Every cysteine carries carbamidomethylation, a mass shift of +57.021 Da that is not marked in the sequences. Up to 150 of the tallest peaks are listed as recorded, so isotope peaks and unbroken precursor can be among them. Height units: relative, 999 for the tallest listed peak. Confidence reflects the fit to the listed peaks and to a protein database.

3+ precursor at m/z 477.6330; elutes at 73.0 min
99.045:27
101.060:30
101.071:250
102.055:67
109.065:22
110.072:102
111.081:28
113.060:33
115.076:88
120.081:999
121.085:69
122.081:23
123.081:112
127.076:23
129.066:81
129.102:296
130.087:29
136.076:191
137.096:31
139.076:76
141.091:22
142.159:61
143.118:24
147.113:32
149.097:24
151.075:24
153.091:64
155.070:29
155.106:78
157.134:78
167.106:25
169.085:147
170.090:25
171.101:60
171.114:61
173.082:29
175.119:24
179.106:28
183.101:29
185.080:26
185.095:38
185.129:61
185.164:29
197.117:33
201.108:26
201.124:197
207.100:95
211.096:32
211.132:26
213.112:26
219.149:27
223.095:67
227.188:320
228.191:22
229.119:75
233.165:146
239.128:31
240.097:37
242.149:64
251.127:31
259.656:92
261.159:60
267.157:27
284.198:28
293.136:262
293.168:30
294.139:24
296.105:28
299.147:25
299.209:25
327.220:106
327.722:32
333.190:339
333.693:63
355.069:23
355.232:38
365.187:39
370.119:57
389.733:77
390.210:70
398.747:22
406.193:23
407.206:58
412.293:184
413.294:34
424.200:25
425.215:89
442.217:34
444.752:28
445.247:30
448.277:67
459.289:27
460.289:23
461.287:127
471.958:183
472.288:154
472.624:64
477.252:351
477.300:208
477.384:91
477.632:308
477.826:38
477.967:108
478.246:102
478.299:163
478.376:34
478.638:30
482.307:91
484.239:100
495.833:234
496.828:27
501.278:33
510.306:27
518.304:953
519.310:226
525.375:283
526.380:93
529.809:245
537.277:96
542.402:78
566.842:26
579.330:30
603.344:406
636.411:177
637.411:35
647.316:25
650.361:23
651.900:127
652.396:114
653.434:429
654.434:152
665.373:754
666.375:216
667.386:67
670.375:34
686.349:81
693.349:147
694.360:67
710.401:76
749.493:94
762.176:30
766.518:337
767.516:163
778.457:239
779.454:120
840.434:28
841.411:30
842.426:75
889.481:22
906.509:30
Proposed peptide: KGILLQLFGGTRK
How sure: near certain, 99%
Mods: none
Monoisotopic mass: 1429.8769 Da
Precursor mass error: +0.2 ppm
Explained intensity: 57%
Protein match: DNA replication licensing factor MCM4 (MCM4, P33991)
Residues: 478-490
Order taken from the database: G2-I3, G10-R12
Labelled peaks: 101.07 imm(Q), 120.08 imm(F), 121.09 imm(F) isotope, 129.10 y1-H2O, 130.09 y1-NH3, 143.12 int. GI-CO, 147.11 y1, 171.11 int. GI, 233.17 int. LF-CO, 242.15 int. LQ, 259.66 y5(2+), 261.16 int. LF, 284.20 int. GIL, 299.21 b3, 327.22 b6(2+), 327.72 b6(2+) isotope, 333.19 y6(2+), 333.69 y6(2+) isotope, 355.23 int. LLQ, 389.73 y7(2+), 412.29 b4, 413.29 b4 isotope, 444.75 y8-H2O(2+), 445.25 y8-NH3(2+), 461.29 y4, 471.96 prec-NH3(3+), 472.29 prec-NH3(3+) isotope, 472.62 prec-NH3(3+) 2nd isotope, 477.63 prec(3+), 477.97 prec(3+) isotope, 478.30 prec(3+) 2nd isotope, 478.64 prec(3+) 3rd isotope, 501.28 y5-NH3, 510.31 y9(2+), 518.30 y5, 519.31 y5 isotope, 525.38 b5, 526.38 b5 isotope, 566.84 y10(2+), 636.41 b6-NH3, 637.41 b6-NH3 isotope, 651.90 y12(2+), 652.40 y12(2+) isotope, 653.43 b6, 654.43 b6 isotope, 665.37 y6, 666.38 y6 isotope, 749.49 b7-NH3, 766.52 b7, 767.52 b7 isotope, 778.46 y7, 779.45 y7 isotope, 889.48 y8-NH3, 906.51 y8

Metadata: Sample species: Homo sapiens. Recorded for this sample: strain: U2OS; treatment: hydroxyurea; time: 2 h; extract: His10-SUMO-2 conjugate purification (denaturing). Proteolysis was carried out with trypsin. Frag. method: HCD.